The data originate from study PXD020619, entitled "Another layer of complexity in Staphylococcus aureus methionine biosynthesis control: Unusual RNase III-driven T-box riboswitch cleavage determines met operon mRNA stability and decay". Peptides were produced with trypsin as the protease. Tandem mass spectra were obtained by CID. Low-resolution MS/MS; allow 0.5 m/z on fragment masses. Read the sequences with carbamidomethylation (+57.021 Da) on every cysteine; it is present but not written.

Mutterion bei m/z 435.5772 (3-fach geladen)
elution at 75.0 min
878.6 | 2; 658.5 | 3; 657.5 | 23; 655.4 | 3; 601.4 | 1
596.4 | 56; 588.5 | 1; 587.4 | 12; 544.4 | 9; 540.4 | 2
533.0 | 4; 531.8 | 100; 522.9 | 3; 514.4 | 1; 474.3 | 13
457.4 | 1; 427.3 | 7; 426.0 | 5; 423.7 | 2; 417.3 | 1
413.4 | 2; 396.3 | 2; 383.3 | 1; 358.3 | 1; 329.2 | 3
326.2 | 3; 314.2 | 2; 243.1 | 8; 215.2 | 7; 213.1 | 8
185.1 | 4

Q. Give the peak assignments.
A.
y1+: 185.1
y3+: 427.3
y4+: 540.4
y5+: 655.4
y8++: 474.3
y9++: 531.8
y10++: 596.4
b2+: 243.1
b5+: 514.4
b8+: 878.6
y9-H2O++: 522.9
y10-H2O++: 587.4
a2+: 215.2

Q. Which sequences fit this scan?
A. {"IEDGVK(+8)DILER(+10)": "very high, 99%"}

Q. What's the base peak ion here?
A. The ion y9++ accounts for m/z 531.8: the last 9 residues (DGVKDILER), charge 2+.